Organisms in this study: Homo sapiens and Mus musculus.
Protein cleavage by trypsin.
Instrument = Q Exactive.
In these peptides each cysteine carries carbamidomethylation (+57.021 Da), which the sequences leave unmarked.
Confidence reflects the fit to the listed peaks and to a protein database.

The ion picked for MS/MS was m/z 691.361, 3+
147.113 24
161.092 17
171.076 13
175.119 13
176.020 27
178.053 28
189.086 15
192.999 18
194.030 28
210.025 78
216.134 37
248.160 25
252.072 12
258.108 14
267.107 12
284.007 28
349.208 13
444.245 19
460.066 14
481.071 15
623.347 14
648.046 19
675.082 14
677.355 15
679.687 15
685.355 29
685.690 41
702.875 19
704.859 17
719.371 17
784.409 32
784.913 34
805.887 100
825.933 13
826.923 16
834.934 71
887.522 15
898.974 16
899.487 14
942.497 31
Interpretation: STSKTYVISRTEPAMATTK - secure
Modifications: none; Formula: C88H150N24O31S; Monoisotopic mass: 2071.0620 Da; Share of listed intensity explained: 49%; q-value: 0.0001; Source protein: E3 ubiquitin-protein ligase RBBP6 (RBBP6, Q7Z6E9); Organism: Homo sapiens; Order not fixed by the main ion series: S1-T2, V7-E12, P13-M15
Matched peaks:
147.113 24 y1
161.092 17 a2
171.076 13 b2-H2O
175.119 13 none
176.020 27 none
178.053 28 none
189.086 15 b2
192.999 18 none
194.030 28 none
210.025 78 none
216.134 37 int. SK
248.160 25 y2
252.072 12 none
258.108 14 b3-H2O
267.107 12 none
284.007 28 none
349.208 13 y3
444.245 19 none
460.066 14 none
481.071 15 none
623.347 14 none
648.046 19 none
675.082 14 none
677.355 15 b12²⁺
679.687 15 none
685.355 29 precursor-H2O³⁺
685.690 41 precursor-NH3³⁺
702.875 19 y13²⁺
704.859 17 none
719.371 17 y7
784.409 32 y14²⁺
784.913 34 y14²⁺ isotope
805.887 100 none
825.933 13 y15-H2O²⁺
826.923 16 b15²⁺
834.934 71 y15²⁺
887.522 15 none
898.974 16 y16²⁺
899.487 14 none
942.497 31 y17²⁺